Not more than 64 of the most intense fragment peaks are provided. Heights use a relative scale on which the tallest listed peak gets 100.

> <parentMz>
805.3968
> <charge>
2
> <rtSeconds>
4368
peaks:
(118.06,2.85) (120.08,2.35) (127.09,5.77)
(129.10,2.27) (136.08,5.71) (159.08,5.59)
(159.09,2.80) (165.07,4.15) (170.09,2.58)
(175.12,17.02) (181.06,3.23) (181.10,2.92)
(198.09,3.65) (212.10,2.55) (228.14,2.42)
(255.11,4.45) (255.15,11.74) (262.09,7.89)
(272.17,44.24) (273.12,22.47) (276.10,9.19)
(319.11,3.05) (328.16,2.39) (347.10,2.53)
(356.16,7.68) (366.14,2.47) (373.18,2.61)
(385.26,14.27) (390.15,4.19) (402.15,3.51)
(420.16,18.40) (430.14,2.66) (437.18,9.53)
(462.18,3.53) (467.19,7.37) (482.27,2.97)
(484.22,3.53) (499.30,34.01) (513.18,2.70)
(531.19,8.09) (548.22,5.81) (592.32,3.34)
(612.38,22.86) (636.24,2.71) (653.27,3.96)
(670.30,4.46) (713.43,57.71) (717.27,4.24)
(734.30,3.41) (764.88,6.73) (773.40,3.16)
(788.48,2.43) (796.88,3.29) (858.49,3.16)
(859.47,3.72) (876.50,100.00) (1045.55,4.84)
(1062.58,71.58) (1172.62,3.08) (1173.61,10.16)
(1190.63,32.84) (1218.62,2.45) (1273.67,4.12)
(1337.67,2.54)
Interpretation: TGNM[Oxidation]QWYTINLPR, possible; else TGNM[Oxidation]QWYTLNLPR, possible
Mass alone cannot separate the I and L versions.
Observed mass: 1608.779 Da
Peaks accounted for for the first candidate: 136.08 (immonium Y), 159.08 (b2+), 159.09 (immonium W), 175.12 (y1+), 228.14 (int(IN)), 255.11 (b3-H2O+), 255.15 (y2-NH3+), 262.09 (int(NM[Oxidation])), 272.17 (y2+), 273.12 (b3+), 276.10 (int(M[Oxidation]Q)), 319.11 (int(GNM[Oxidation])), 356.16 (b4-CH4SO+), 385.26 (y3+), 390.15 (int(NM[Oxidation]Q)), 402.15 (b4-H2O+), 420.16 (b4+), 462.18 (int(M[Oxidation]QW)), 482.27 (y4-NH3+), 484.22 (b5-CH4SO+), 499.30 (y4+), 531.19 (b5-NH3+), 548.22 (b5+), 612.38 (y5+), 670.30 (b6-CH4SO+), 713.43 (y6+), 717.27 (b6-NH3+), 734.30 (b6+), 773.40 (precursor-CH4SO++), 796.88 (precursor-NH3++), 858.49 (y7-H2O+), 859.47 (y7-NH3+), 876.50 (y7+), 1045.55 (y8-NH3+), 1062.58 (y8+), 1172.62 (y9-H2O+), 1173.61 (y9-NH3+), 1190.63 (y9+), 1273.67 (y10-CH4SO+), 1337.67 (y10+)

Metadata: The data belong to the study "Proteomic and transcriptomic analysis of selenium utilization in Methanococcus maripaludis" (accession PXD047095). Sampled organism(s): Methanococcus maripaludis. The sample: strain: JJ (DSM 2067); genome: CP026606; material: cells; medium: McSe medium. Peptides were produced with trypsin as the protease. MS2 spectra: HCD, acquired on Q Exactive.